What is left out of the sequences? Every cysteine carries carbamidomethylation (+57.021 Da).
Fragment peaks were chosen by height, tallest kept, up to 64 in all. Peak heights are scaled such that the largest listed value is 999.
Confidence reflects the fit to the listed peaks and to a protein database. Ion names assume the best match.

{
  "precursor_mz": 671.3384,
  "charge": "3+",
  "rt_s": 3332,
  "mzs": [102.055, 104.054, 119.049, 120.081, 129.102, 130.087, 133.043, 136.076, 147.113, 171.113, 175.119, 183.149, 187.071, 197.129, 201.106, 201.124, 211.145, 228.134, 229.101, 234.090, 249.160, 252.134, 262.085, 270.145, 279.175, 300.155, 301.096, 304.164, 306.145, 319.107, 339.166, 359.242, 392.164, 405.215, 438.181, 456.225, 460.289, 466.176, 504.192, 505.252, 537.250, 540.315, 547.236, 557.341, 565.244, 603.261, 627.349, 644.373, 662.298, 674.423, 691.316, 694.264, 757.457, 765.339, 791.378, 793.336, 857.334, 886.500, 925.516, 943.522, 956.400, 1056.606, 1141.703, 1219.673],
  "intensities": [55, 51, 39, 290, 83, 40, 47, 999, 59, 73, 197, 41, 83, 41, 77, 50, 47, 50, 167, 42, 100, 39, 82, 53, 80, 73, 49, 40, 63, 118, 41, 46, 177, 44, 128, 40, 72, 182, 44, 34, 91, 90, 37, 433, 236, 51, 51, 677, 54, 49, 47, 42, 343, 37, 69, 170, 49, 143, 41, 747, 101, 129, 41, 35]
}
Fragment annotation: y1 = 175.119; y3 = 359.242; y4 = 460.289; y5 = 557.341; y5(2+) = 279.175; y6 = 644.373; y7 = 757.457; y8 = 886.500; y9 = 943.522; y10 = 1056.606; y11 = 1219.673; b2 = 262.085; b3 = 319.107; b4 = 466.176; b5 = 565.244; b6 = 662.298; b7 = 793.336; b8 = 956.400; y5-17 = 540.315; y6-17 = 627.349; y9-18 = 925.516; b3-18 = 301.096; b5-18 = 547.236; a1 = 133.043; a2 = 234.090; a4 = 438.181; a5 = 537.250; a7 = 765.339; internal IG = 171.113; internal GE = 187.071; internal VP = 197.129; internal PM-28 = 201.106; internal IS = 201.124; internal PM = 229.101; internal PTA-18 = 252.134; internal PTA = 270.145; internal IGE = 300.155; internal GFV = 304.164; internal TGF = 306.145; internal PMY = 392.164; internal TGFV = 405.215; internal PMYI = 505.252; internal PMYIGE = 691.316; immonium E = 102.055; immonium M = 104.054; immonium F = 120.081; immonium Y = 136.076
Candidate: CTGFVPMYIGEISPTALR (confident)
Molecular formula: C90H142N22O26S2; Calculated mass: 2010.9907 Da; Error: +1.3 ppm; Matched intensity: 89%

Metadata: This sample is of Homo sapiens origin. The sample: material: ejaculated spermatozoa. Precursors were fragmented using HCD.